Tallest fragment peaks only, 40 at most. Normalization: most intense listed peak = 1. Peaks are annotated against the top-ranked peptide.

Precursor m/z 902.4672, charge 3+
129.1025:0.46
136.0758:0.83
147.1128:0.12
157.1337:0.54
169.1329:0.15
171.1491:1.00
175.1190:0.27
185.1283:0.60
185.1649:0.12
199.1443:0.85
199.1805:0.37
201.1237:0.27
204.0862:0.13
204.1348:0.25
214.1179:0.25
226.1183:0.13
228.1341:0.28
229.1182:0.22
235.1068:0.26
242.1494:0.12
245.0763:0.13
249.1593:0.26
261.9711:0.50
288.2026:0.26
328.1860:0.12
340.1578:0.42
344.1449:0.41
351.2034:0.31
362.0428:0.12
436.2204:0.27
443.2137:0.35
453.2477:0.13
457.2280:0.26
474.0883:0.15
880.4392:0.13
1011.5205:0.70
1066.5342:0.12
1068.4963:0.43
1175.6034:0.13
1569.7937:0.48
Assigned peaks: 147.1128 -> y1+ | 204.1348 -> y2+ | 351.2034 -> y3+ | 1068.4963 -> y9+ | 1569.7937 -> y13+ | 1011.5205 -> y18++ | 199.1443 -> b2+ | 328.1860 -> b3+ | 443.2137 -> b4+ | 129.1025 -> y1-H2O+ | 171.1491 -> a2+ | 201.1237 -> int. VE-CO | 226.1183 -> int. QP | 228.1341 -> int. NL | 229.1182 -> int. VE | 242.1494 -> int. LQ | 245.0763 -> int. ED | 344.1449 -> int. VED | 453.2477 -> int. PAGNL | 457.2280 -> int. VEDL | 136.0758 -> immonium Y
Ranked matches:
#1 VVEDLQPAGNLPYLKPDDVQYFGK, 0.90
Mods: none; Chemical formula: C125H189N29O38; Calculated mass: 2704.3748 Da; Backbone bonds with an ion: 9 of 23; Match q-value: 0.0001; Source protein: Splicing factor 3B subunit 1 (TRIADDRAFT_54034, B3RQX5); Order not shown by the fragments: L5-Q6, P7-L11, P12-K15, P16-Y21

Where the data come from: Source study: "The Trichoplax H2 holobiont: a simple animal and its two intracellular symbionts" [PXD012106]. Source organism: Trichoplax sp. H2. Cleavage enzyme: trypsin. Spectra were acquired by HCD fragmentation; the instrument was Q Exactive.